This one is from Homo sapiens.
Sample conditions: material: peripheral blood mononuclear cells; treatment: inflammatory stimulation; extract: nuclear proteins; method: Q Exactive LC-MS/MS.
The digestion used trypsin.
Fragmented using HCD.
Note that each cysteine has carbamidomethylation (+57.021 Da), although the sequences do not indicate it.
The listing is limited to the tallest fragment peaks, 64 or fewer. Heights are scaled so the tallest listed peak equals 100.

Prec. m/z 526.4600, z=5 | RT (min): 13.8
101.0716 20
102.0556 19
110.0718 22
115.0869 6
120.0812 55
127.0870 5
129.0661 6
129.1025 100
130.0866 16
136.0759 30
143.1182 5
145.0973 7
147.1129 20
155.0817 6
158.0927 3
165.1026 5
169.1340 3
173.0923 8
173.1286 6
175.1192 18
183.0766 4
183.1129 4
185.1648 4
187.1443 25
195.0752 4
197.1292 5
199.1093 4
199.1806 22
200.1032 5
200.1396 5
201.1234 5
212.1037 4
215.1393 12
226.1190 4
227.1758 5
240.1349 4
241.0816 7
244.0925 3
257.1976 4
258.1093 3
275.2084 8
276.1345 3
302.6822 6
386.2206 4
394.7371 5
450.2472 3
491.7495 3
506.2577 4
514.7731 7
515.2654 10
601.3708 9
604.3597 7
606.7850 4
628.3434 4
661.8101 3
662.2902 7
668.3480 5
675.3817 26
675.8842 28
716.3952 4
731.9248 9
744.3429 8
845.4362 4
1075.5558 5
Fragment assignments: y1 +K at 147.1129; y2 +K at 275.2084; y6 at 601.3708; y7 +D at 716.3952; y8 +E at 845.4362; y9²⁺ +H at 491.7495; y11²⁺ +DN(+0.98) at 606.7850; y13²⁺ +FQ at 744.3429; b2 +KK at 257.1976; b2²⁺ at 129.1025; b7²⁺ at 386.2206; b8²⁺ +Q at 450.2472; b9²⁺ +E at 514.7731; y1-NH3 at 130.0866; y12-NH3²⁺ at 662.2902; b9-NH3²⁺ at 506.2577; GP-CO internal at 127.0870; TA-CO internal at 145.0973; GP internal at 155.0817; TA internal at 173.0923; VT-CO internal at 173.1286; VT-H2O internal at 183.1129; PT internal at 199.1093; AQ internal at 200.1032; AK internal at 200.1396; VT internal at 201.1234; DQ internal at 244.0925; QE internal at 258.1093; FQ internal at 276.1345; imm. Q at 101.0716; imm. E at 102.0556; imm. H at 110.0718; imm. F at 120.0812
First choice: KKDQVTAQEIFQDN(+0.98)HEDGPTAKK (0.70); KKDQVTAQEIFQ(+0.98)DNHEDGPTAKK (0.15)
Same sequence; the site is what is uncertain.
Protein's organism: Homo sapiens